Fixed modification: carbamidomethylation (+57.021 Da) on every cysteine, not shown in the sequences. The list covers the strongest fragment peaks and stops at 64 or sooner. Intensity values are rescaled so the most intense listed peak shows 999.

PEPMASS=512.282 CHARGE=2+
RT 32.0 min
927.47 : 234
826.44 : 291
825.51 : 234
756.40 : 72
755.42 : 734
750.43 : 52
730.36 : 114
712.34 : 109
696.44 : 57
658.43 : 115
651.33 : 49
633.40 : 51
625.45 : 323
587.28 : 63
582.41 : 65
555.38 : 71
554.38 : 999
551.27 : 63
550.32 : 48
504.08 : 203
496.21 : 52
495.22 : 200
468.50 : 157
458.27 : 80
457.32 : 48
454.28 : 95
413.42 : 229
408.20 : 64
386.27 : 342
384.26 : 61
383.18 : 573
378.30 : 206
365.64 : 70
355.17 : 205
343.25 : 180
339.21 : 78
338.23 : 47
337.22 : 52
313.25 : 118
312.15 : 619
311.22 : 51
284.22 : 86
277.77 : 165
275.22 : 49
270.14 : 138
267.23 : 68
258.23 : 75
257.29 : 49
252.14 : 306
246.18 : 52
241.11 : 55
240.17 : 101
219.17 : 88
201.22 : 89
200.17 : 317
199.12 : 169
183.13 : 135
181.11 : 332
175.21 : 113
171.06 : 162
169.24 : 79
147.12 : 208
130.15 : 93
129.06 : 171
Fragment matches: 147.12 y1, 275.22 y2, 582.41 y5, 200.17 b2, 129.06 y1-H2O, 257.29 y2-H2O, 258.23 y2-NH3, 183.13 b2-NH3, 633.40 b6-NH3, 551.27 a5
Leading candidate: AQIEHAVQK [very likely, 90%]
Chemical formula: C44H74N14O14 | Calculated monoisotopic mass: 1022.5509 Da | Bond coverage: 4 of 8 | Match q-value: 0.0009 | Neutral mass: 1022.549 Da

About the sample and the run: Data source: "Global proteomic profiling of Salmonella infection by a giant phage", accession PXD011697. The sample was sourced from Salmonella phage SPN3US. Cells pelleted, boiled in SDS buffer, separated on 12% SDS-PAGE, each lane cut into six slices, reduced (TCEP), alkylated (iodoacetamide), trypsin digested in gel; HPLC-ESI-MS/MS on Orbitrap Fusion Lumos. Recorded for this sample: material: cells; medium: M9CA medium with glucose. Proteins were proteolysed with trypsin. Instrument used: Orbitrap Fusion Lumos. Expect fragment mass errors of up to 0.5 m/z.